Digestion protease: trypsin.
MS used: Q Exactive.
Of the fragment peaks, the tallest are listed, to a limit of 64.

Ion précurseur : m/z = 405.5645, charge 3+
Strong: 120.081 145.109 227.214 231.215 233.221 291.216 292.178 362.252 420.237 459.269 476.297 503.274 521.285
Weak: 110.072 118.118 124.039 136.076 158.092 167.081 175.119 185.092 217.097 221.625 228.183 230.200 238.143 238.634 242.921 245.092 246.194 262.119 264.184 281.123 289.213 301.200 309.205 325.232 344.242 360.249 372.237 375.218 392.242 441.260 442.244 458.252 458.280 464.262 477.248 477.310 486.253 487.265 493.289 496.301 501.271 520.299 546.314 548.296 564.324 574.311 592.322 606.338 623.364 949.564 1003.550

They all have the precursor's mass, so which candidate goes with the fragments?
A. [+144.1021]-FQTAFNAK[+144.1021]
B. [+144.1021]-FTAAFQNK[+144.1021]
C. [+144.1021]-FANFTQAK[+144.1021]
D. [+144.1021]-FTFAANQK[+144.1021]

The answer is [+144.1021]-FQTAFNAK[+144.1021], option A. Matching the b and y ions to the spectrum gives 8 for A, 3 for B, 3 for C and 2 for D.

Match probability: 0.99
Peaks accounted for:
- 291.216: y1
- 362.252: y2
- 476.297: y3
- 623.364: y4
- 292.178: b1
- 420.237: b2
- 521.285: b3
- 592.322: b4
- 344.242: y2-18
- 459.269: y3-17
- 606.338: y4-17
- 503.274: b3-18
- 574.311: b4-18
- 264.184: a1
- 392.242: a2
- 493.289: a3
- 564.324: a4
- 262.119: FN internal
- 120.081: immonium F
- 145.109: cleaved tag